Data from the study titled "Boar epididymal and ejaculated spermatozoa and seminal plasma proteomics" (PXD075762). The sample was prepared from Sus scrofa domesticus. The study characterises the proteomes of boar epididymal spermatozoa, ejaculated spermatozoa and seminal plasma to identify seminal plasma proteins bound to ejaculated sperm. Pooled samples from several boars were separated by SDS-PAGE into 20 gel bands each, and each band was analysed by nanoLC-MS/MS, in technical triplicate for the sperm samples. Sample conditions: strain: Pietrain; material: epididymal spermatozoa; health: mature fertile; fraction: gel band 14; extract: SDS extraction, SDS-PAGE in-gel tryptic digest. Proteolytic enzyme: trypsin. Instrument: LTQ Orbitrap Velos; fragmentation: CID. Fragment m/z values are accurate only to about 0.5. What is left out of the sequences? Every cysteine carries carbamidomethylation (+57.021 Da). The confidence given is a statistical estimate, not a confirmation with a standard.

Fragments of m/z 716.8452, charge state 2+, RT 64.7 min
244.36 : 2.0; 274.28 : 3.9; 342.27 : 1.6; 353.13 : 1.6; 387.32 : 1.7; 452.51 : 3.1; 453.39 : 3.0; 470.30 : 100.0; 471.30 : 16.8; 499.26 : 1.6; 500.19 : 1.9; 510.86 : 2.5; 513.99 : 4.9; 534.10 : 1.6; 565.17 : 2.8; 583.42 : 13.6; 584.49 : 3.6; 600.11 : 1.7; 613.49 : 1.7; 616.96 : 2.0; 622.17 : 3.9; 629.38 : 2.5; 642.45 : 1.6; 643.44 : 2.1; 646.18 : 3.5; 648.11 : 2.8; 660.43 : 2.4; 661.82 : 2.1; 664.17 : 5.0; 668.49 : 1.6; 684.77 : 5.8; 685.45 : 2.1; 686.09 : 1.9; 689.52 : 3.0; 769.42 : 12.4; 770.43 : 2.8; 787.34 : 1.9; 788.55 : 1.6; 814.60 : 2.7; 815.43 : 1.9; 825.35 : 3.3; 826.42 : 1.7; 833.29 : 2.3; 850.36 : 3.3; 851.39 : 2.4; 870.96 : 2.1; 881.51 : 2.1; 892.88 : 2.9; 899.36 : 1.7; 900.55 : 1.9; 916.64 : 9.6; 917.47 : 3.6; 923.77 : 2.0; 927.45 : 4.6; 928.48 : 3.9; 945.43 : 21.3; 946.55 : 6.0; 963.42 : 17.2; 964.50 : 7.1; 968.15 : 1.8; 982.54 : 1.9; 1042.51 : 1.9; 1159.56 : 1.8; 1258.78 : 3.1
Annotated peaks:
470.30	y4
583.42	y5 +L
769.42	y6 +W
916.64	y7 +M[Oxidation]
664.17	b6
850.36	b7 +W
963.42	b8 +L
1258.78	b11 +PVV
646.18	b6-H2O
833.29	b7-NH3
945.43	b8-H2O
471.30	y4 iso1
584.49	y5 iso1
770.43	y6 iso1
917.47	y7 iso1
964.50	b8 iso1
Likeliest peptide: DGTDQM[Oxidation]WLPVVR [confident, 99%]
Modifications: oxidation on M6
Elemental formula: C62H97N17O20S
Precursor mass error: -4.0 ppm
Bond coverage: 5 of 11
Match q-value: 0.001
Specificity: one end was not made by the enzyme
Residues whose order the peaks leave open: D1-Q5, P9-V11